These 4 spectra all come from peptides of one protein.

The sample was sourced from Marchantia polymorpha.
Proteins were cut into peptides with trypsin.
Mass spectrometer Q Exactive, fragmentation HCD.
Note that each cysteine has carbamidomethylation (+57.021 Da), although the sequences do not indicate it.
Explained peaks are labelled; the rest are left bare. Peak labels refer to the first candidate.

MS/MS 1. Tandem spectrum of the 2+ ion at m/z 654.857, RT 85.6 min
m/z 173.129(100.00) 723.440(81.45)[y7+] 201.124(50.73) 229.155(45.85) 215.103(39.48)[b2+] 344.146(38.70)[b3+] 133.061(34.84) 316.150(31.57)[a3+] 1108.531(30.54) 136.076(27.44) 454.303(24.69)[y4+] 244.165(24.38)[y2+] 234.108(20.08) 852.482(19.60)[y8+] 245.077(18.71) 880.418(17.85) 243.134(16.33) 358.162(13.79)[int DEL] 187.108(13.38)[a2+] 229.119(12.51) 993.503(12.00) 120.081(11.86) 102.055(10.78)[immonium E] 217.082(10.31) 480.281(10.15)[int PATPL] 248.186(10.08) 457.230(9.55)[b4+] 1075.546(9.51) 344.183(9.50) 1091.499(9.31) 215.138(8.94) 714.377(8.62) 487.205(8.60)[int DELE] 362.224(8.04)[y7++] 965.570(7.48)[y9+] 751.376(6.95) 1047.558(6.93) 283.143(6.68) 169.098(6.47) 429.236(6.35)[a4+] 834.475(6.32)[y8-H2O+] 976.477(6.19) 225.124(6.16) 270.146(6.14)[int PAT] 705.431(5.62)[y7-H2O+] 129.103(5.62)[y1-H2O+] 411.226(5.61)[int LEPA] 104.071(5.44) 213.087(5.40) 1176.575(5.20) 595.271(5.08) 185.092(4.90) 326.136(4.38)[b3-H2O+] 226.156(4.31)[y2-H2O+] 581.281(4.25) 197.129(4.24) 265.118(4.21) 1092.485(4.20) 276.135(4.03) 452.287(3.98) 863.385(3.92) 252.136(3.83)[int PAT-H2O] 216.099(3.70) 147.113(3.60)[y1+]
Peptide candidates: {"VDELEPATPLPK": "99%"}

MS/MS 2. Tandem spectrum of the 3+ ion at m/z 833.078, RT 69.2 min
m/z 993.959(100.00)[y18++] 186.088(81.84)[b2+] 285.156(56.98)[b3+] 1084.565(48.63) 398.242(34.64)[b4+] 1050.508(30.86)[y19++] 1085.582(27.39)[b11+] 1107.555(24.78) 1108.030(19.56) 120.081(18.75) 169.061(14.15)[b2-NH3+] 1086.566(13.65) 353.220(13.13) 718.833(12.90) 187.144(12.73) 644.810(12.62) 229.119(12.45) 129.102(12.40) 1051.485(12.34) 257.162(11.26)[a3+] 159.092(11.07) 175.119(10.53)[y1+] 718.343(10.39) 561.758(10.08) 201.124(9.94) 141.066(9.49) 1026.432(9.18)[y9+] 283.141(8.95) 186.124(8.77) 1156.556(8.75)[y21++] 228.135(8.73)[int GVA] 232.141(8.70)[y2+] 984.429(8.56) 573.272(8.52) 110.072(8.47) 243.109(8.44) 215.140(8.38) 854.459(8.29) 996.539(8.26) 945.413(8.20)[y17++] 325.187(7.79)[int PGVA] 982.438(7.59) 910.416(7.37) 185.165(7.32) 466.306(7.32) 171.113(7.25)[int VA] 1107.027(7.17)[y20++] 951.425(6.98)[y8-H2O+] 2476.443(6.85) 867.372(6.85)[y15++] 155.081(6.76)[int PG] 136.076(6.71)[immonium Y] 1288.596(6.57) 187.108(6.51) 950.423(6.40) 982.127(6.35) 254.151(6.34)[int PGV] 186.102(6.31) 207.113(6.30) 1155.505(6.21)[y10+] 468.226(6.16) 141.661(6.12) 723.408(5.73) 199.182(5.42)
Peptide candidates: {"ANVILPGVAYSEKEGTYENTEGR": "99%"}

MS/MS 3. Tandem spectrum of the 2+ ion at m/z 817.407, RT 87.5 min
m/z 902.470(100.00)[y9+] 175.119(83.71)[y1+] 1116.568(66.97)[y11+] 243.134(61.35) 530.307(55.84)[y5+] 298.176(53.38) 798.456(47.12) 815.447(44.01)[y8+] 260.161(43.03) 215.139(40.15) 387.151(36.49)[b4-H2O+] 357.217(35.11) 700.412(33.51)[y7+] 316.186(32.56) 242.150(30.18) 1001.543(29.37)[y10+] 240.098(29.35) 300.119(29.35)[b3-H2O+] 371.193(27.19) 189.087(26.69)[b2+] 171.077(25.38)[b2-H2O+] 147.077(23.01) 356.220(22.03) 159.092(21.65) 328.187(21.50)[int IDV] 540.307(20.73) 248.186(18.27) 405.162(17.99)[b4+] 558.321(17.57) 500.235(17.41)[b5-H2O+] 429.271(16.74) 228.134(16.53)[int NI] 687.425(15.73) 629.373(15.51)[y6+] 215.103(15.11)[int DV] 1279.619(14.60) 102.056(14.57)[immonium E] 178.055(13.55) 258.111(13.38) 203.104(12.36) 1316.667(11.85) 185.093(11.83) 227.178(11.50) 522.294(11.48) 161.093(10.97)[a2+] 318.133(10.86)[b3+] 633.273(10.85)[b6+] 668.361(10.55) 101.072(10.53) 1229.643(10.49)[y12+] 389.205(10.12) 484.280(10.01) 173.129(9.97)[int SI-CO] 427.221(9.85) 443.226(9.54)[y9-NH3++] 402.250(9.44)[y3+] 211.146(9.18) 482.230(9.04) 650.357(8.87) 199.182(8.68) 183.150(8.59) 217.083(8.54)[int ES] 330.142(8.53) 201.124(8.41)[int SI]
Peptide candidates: {"STESIDVSDAVGANIR": "99%"}

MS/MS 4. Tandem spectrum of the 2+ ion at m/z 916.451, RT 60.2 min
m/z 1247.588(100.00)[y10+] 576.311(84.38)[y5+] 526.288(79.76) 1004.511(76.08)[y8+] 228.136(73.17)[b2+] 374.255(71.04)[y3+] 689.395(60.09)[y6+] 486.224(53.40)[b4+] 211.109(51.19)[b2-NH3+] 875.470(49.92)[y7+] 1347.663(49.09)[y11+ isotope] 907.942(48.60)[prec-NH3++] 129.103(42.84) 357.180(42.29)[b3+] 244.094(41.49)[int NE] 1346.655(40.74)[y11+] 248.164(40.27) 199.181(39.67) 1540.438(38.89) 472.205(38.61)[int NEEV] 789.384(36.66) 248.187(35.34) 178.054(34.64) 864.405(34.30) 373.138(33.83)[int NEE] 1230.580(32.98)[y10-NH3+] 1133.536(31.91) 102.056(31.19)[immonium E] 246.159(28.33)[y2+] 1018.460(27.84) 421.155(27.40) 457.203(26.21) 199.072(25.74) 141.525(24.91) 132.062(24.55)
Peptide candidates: {"LNEEVNEEWISDKAR": "90%"}

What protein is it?
NADH dehydrogenase [ubiquinone] iron-sulfur protein 1, mitochondrial (AXG93_2423s1290, A0A176VNQ2).

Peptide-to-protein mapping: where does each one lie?
STESIDVSDAVGANIR (333-348), LNEEVNEEWISDKAR (363-377), ANVILPGVAYSEKEGTYENTEGR (661-683), VDELEPATPLPK (737-748).

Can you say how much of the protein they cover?
8% (66 of 793 residues).